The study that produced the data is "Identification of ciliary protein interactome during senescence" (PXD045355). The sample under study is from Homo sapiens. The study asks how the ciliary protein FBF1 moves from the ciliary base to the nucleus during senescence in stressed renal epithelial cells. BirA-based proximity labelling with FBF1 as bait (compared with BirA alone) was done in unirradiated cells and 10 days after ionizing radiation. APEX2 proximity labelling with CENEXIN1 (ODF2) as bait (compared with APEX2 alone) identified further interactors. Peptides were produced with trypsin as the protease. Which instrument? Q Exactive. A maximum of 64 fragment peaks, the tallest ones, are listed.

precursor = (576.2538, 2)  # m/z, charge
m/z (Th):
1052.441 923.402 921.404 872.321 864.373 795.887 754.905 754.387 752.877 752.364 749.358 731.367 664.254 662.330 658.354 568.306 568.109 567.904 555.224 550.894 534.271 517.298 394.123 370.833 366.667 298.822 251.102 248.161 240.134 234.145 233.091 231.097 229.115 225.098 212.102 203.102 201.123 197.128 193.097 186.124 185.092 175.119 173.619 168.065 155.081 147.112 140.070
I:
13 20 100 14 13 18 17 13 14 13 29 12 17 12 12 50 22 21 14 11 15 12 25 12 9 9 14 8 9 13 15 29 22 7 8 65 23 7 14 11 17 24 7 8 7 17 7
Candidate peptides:
1. TEGDSQEMVR [99%]
Modifications: none | Elemental formula: C44H74N14O20S | Calculated mass: 1150.4925 Da | Precursor mass error: +0.5 ppm | Bonds covered: 6 of 9 | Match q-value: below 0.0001 | Protein: Inhibitor of nuclear factor kappa-B kinase subunit beta (IKBKB, O14920) | Position in protein: 583-592 | Organism: Homo sapiens | Observed mass: 1150.493 Da
Fragment annotation: 175.119 -> y1+; 203.102 -> a2+; 231.097 -> b2+; 366.667 -> y6-NH3++; 534.271 -> y4+; 662.330 -> y5+; 749.358 -> y6+; 864.373 -> y7+; 921.404 -> y8+